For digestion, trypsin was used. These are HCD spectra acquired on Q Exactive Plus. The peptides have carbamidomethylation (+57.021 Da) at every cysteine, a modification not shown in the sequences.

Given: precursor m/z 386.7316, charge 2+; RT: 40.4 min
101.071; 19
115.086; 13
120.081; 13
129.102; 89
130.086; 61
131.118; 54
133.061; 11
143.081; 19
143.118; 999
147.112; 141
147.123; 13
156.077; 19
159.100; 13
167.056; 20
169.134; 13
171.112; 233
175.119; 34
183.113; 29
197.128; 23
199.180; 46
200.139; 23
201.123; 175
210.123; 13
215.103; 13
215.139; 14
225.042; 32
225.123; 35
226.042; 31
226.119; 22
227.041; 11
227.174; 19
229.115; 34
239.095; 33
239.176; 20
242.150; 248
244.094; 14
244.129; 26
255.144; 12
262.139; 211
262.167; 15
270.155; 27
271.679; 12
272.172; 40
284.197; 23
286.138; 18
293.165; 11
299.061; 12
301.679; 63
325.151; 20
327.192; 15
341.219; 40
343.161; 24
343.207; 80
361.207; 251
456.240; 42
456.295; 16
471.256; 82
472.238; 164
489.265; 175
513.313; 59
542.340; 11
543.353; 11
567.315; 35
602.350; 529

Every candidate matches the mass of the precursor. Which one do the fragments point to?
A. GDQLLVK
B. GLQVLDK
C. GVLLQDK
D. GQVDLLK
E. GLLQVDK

Choice E (GLLQVDK).

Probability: 0.95
Assignments: 147.112: y1, 262.139: y2, 361.207: y3, 489.265: y4, 602.350: y5, 301.679: y5++, 171.112: b2, 284.197: b3, 129.102: y1-H2O, 130.086: y1-NH3, 244.129: y2-H2O, 471.256: y4-H2O, 472.238: y4-NH3, 293.165: y5-NH3++, 143.118: a2, 199.180: int LL-CO, 215.103: int VD, 227.174: int LL, 242.150: int LQ, 341.219: int LQV, 343.161: int QVD, 101.071: Q immonium